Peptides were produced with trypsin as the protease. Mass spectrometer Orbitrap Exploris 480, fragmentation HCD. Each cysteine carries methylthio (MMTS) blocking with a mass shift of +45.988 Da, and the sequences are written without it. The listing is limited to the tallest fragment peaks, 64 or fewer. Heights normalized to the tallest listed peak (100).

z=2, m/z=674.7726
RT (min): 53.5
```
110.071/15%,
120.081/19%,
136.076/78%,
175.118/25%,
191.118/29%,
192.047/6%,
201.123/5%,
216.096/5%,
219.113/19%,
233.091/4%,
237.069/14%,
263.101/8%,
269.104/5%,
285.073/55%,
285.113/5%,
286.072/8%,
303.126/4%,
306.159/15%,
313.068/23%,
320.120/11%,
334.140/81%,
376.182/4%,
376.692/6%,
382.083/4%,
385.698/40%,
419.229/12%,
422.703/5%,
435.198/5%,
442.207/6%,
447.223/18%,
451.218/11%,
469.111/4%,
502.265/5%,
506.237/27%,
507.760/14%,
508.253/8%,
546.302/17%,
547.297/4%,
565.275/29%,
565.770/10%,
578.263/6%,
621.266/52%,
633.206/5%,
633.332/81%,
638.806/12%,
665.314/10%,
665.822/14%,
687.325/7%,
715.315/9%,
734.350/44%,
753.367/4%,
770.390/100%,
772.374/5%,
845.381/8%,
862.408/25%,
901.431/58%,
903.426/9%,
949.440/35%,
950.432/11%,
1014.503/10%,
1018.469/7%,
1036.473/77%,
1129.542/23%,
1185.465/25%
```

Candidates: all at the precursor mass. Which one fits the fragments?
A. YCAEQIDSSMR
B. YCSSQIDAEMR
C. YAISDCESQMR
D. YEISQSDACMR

It is B, YCSSQIDAEMR.

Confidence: near certain
Peak assignments: immonium Y = 136.076 | y9 = 1036.473 | a2 = 285.073 | y5 = 621.266 | y6 = 734.350 | y8 = 949.440 | y4 = 506.237 | y7 = 862.408 | y1 = 175.118 | y10 = 1185.465 | b2 = 313.068 | y2 = 306.159 | y7-NH3 = 845.381 | y9-H2O = 1018.469 | y3 = 435.198 | y7-H2O++ = 422.703 | b3-H2O = 382.083
Likely interfering peptide: AFDLMHSGNSIR [z=2] - b2 = 219.113 | b3 = 334.140 | b4 = 447.223 | y5 = 546.302 | b5 = 578.263 | y6 = 633.332 | y7 = 770.390 | y8 = 901.431 | y10 = 1129.542